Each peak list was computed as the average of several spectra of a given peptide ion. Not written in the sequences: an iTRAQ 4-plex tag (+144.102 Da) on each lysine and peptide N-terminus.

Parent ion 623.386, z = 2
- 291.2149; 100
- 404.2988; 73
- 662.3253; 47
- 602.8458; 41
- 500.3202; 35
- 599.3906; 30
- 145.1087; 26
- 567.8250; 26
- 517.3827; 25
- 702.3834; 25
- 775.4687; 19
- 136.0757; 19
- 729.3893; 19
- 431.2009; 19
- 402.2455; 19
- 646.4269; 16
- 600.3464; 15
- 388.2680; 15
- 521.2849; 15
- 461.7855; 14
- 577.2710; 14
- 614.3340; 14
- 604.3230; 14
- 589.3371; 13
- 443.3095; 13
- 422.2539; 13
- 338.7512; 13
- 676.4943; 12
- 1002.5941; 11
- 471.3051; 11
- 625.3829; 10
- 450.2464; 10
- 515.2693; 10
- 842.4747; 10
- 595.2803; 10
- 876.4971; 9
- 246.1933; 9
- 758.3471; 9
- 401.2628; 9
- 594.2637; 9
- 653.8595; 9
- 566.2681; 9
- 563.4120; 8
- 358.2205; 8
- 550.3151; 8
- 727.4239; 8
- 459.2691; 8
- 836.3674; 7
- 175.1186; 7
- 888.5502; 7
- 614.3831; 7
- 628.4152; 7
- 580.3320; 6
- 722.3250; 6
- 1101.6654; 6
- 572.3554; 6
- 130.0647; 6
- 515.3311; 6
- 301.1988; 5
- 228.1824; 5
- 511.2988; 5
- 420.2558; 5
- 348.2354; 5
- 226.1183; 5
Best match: VNIEELIK, 0.99
Explained intensity: 38%
Order taken from the database: none
Annotated peaks: y1 at 291.2149, y2 at 404.2988, y3 at 517.3827, y4 at 646.4269, y5 at 775.4687, y6 at 888.5502, y7 at 1002.5941, b2 at 358.2205, b3 at 471.3051, b4 at 600.3464, b5 at 729.3893, b6 at 842.4747, y4-H2O at 628.4152, a3 at 443.3095, a4 at 572.3554, precursor-H2O 2+ at 614.3831, intact tag at 145.1087

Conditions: Sample origin: Plasmodium falciparum. Fragmentation method: HCD.